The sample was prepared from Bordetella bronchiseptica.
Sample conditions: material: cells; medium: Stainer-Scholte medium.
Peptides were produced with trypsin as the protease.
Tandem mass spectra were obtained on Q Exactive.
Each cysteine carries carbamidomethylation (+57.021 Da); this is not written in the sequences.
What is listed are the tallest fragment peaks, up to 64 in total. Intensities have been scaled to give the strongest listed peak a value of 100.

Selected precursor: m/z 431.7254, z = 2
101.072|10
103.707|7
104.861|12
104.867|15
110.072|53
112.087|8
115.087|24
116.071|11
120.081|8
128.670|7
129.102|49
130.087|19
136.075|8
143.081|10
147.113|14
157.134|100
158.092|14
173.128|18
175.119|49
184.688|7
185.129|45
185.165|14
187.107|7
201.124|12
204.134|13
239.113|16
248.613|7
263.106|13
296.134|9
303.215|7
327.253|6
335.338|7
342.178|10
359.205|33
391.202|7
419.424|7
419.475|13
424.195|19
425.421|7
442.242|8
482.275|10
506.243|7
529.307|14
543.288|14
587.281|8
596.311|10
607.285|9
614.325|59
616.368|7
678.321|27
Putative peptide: ALATM(ox)PSR (very strong, 99%)
Theoretical neutral mass: 861.4378 Da | Intensity explained: 44% | Bond coverage: 5 of 7 | Protein match: Large ribosomal subunit protein uL10 (rplJ, Q7WRE1) | Neutral mass: 861.436 Da | Residues the ladder does not order: A1-L2, P6-S7
Ions assigned: 175.119 -> y1+; 359.205 -> y3+; 506.243 -> y4+; 607.285 -> y5+; 678.321 -> y6+; 185.129 -> b2+; 158.092 -> y1-NH3+; 342.178 -> y3-NH3+; 442.242 -> y4-CH4SO+; 543.288 -> y5-CH4SO+; 614.325 -> y6-CH4SO+; 157.134 -> a2+; 112.087 -> R-NH3 immonium